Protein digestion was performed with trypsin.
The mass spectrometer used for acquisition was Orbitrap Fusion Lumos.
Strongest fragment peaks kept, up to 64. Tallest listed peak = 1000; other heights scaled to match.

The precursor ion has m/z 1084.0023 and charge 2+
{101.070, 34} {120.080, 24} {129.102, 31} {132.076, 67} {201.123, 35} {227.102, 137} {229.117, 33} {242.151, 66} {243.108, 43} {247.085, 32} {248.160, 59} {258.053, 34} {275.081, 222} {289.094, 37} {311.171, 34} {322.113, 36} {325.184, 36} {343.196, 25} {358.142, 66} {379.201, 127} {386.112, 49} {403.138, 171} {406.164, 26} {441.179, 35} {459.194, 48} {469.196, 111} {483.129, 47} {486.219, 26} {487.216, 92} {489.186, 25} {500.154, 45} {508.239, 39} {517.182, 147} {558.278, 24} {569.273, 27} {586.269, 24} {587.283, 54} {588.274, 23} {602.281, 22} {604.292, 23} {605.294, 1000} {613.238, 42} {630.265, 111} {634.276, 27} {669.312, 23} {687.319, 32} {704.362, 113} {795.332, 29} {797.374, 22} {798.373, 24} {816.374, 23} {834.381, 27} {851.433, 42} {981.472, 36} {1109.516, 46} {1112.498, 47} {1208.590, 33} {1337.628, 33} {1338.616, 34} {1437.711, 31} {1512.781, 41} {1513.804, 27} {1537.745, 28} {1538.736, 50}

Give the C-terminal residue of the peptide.
Lysine, symbol K.

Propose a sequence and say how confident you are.
NC(cam)QNITVEVEEFVPEMTK (prob. 0.99)

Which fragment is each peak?
mz,ion
605.29,y5
275.08,b2
403.14,b3
517.18,b4
227.10,int PE
379.20,y3
704.36,y6
630.27,b5
358.14,int PEM
248.16,y2
587.28,y5-H2O
1538.74,y13+i
386.11,b3-NH3
459.19,int PEMT
1109.52,y9
500.15,b4-NH3
243.11,int QN
613.24,b5-NH3
851.43,y7
508.24,y4
289.09,int C(cam)Q
201.12,int TV
258.05,b2-NH3
101.07,immonium Q
1337.63,y11
229.12,int VE
1208.59,y10
247.09,a2
129.10,y1-H2O
1537.75,y13
406.16,int EEF
489.19,a4
120.08,immonium F
588.27,y5-NH3
669.31,y11²⁺

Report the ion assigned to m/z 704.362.
m/z 704.362 represents y6, namely the last 6 residues (VPEMTK), charge 1+.